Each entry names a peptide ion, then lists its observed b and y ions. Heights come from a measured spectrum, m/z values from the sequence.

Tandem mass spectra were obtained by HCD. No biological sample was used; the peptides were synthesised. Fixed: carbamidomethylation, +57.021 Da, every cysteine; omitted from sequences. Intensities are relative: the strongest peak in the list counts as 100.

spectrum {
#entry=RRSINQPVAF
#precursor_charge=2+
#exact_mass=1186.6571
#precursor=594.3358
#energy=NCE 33
- 166.0863 30 <y1>
- 237.1234 23 <y2>
- 313.2095 4 <b2>
- 314.1879 11 <b5^2+>
- 378.2172 45 <b6^2+>
- 426.7436 63 <b7^2+>
- 433.2445 27 <y4>
- 476.2778 100 <b8^2+>
- 511.7963 76 <b9^2+>
- 513.3256 8 <b4>
- 627.3685 9 <b5>
- 755.4271 21 <b6>
- 852.4799 3 <b7>
- 951.5483 4 <b8>
- 1031.5632 4 <y9>
}

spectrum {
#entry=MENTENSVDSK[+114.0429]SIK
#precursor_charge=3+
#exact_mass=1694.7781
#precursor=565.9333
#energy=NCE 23
- 147.1128 10 <y1>
- 260.1969 3 <y2>
- 261.0904 41 <b2>
- 338.7030 5 <y5^2+>
- 347.2289 8 <y3>
- 375.1333 6 <b3>
- 396.2165 12 <y6^2+>
- 445.7507 9 <y7^2+>
- 476.1810 4 <b4>
- 489.2667 7 <y8^2+>
- 546.2882 9 <y9^2+>
- 589.3668 5 <y4>
- 605.2236 9 <b5>
- 610.8095 7 <y10^2+>
- 661.3333 17 <y11^2+>
- 676.3988 17 <y5>
- 718.3548 86 <y12^2+>
- 719.2665 5 <b6>
- 775.3436 1 <b13^2+>
- 782.8761 49 <y13^2+>
- 791.4258 100 <y6>
- 806.2985 22 <b7>
- 890.4942 13 <y7>
- 905.3669 1 <b8>
- 977.5262 6 <y8>
- 1020.3939 2 <b9>
- 1091.5691 4 <y9>
- 1220.6117 2 <y10>
}

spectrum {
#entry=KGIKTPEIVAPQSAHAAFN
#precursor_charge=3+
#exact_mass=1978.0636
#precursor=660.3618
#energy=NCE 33
- 133.0608 49 <y1>
- 186.1237 4 <b2>
- 280.1292 25 <y2>
- 299.2078 17 <b3>
- 351.1663 5 <y3>
- 377.7265 28 <b7^2+>
- 427.3027 13 <b4>
- 434.2686 46 <b8^2+>
- 471.7250 52 <y9^2+>
- 483.8028 24 <b9^2+>
- 507.2436 6 <y10^2+>
- 519.3213 9 <b10^2+>
- 528.3504 20 <b5>
- 559.2623 28 <y5>
- 630.2994 8 <y6>
- 717.3315 24 <y7>
- 754.4457 34 <b7>
- 779.4410 6 <b15^2+>
- 814.9596 6 <b16^2+>
- 845.3900 12 <y8>
- 850.4781 12 <b17^2+>
- 867.5298 44 <b8>
- 924.0123 3 <b18^2+>
- 942.4428 100 <y9>
- 966.5983 21 <b9>
- 1013.4799 23 <y10>
- 1037.6354 32 <b10>
- 1112.5483 4 <y11>
}

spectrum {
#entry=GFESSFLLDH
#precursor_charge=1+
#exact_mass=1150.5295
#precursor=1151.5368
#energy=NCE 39
- 156.0768 100 <y1>
- 205.0972 44 <b2>
- 271.1037 66 <y2>
- 334.1397 18 <b3>
- 384.1878 20 <y3>
- 421.1718 7 <b4>
- 497.2718 7 <y4>
- 508.2038 4 <b5>
- 644.3402 1 <y5>
- 655.2722 2 <b6>
}

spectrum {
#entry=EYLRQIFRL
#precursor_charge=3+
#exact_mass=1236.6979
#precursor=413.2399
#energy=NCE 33
- 132.1019 12 <y1>
- 288.2030 7 <y2>
- 416.7612 100 <y6^2+>
- 435.2714 84 <y3>
- 473.3033 61 <y7^2+>
- 548.3555 17 <y4>
- 554.8349 18 <y8^2+>
- 676.4141 18 <y5>
}

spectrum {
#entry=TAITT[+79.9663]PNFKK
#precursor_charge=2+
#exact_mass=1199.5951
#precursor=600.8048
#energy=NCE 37
- 147.1128 24 <y1>
- 173.0921 87 <b2>
- 275.2078 13 <y2>
- 286.1761 12 <b3>
- 317.1896 2 <y5^2+>
- 387.2238 16 <b4>
- 422.2762 17 <y3>
- 514.7625 3 <y8^2+>
- 536.3191 7 <y4>
- 633.3719 100 <y5>
- 915.4335 19 <y7>
- 1028.5176 9 <y8>
}

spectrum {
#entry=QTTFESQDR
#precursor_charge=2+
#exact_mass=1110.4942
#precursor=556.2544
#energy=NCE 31
- 175.1190 28 <y1>
- 230.1135 18 <b2>
- 290.1459 8 <y2>
- 331.1612 3 <b3>
- 391.1774 6 <y6^2+>
- 418.2045 12 <y3>
- 505.2365 100 <y4>
- 634.2791 97 <y5>
- 781.3475 64 <y6>
- 882.3952 99 <y7>
- 983.4429 17 <y8>
}

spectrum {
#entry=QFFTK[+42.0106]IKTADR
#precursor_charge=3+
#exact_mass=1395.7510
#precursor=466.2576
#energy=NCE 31
- 175.1190 23 <y1>
- 276.1343 1 <b2>
- 290.1459 3 <y2>
- 295.6665 7 <y5^2+>
- 352.2085 5 <y6^2+>
- 361.1830 12 <y3>
- 437.2613 52 <y7^2+>
- 462.2307 56 <y4>
- 487.7851 100 <y8^2+>
- 561.3193 72 <y9^2+>
- 590.3256 56 <y5>
- 634.8535 9 <y10^2+>
- 703.4097 39 <y6>
- 873.5153 10 <y7>
- 974.5629 4 <y8>
}